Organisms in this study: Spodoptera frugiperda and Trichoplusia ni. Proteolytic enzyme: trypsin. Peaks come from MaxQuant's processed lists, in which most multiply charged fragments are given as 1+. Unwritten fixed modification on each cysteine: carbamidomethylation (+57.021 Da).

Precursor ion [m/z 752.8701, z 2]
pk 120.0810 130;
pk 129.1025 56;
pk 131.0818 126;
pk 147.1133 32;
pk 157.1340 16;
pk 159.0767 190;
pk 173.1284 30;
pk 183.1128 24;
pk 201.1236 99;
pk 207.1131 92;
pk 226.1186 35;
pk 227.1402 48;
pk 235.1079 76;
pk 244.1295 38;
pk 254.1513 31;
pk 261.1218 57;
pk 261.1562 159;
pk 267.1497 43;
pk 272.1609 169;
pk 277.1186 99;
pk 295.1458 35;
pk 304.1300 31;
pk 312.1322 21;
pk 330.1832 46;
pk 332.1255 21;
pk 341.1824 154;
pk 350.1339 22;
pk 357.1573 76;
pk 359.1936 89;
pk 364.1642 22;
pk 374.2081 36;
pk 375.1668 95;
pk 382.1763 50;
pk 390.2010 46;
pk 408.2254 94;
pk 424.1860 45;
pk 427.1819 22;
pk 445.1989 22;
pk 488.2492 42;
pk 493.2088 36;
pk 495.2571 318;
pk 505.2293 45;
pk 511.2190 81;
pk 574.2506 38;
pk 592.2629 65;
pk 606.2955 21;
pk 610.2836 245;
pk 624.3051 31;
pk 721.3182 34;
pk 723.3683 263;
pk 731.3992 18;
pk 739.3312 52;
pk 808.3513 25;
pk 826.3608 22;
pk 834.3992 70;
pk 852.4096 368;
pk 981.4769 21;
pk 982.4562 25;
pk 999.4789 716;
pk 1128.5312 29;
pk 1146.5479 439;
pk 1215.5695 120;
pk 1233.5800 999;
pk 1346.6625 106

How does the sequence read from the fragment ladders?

Charge 2+ and m/z 752.8701 put the neutral mass of the precursor at 1503.726 Da.

Beginning at water plus a proton (19.018), read the y ions from the C-terminus:
y1 147.1133: +128.0955 = K
y2 261.1562: +114.0429 = N
y3 408.2254: +147.0692 = F
y4 495.2571: +87.0317 = S
y5 610.2836: +115.0265 = D
y6 723.3683: +113.0847 = L/I
y7 852.4096: +129.0413 = E
y8 999.4789: +147.0693 = F
y9 1146.5479: +147.0690 = F
y10 1233.5800: +87.0321 = S
y11 1346.6625: +113.0825 = L/I
From the last y ion up to MH+: 158.07 = a gap that fits A + S, or G + T (order open)

The b ladder begins at 1.007 (a proton) and is read from the N-terminus:
b2 159.0767: +158.0694 = a gap that fits A + S, or G + T (order open)
b3 272.1609: +113.0842 = L/I
b4 359.1936: +87.0327 = S

From these steps alone: [158.0694]LSFFELDSFNK. L is written for L/I.

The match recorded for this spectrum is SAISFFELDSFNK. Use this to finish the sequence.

158.0694: SA, 158.069 by calculation
The whole peptide comes to 1503.725 Da, against 1503.726 measured.

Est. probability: 99%
Annotation:
- 1233.5800: y10
- 999.4789: y8
- 1146.5479: y9
- 852.4096: y7
- 495.2571: y4
- 723.3683: y6
- 610.2836: y5
- 159.0767: b2
- 272.1609: b3
- 261.1562: y2
- 341.1824: b4-H2O
- 120.0810: imm(F)
- 131.0818: a2
- 1215.5695: y10-H2O
- 1346.6625: y11
- 277.1186: internal FE
- 201.1236: internal IS
- 408.2254: y3
- 207.1131: internal SF-CO
- 359.1936: b4
- 511.2190: internal SFFE
- 235.1079: internal SF
- 834.3992: y7-H2O
- 129.1025: y1-H2O
- 382.1763: internal SFF
- 390.2010: internal FEL
- 505.2293: internal FELD
- 424.1860: internal FFE
- 267.1497: internal FF-CO
- 488.2492: b5-H2O
- 244.1295: y2-NH3
- 295.1458: internal FF
- 147.1133: y1
- 254.1513: b3-H2O
- 173.1284: internal IS-CO
- 1128.5312: y9-H2O
- 982.4562: y8-NH3
- 183.1128: internal IS-H2O
- 364.1642: internal SFF-H2O
- 350.1339: internal DSF
- 332.1255: internal DSF-H2O
- 981.4769: y8-H2O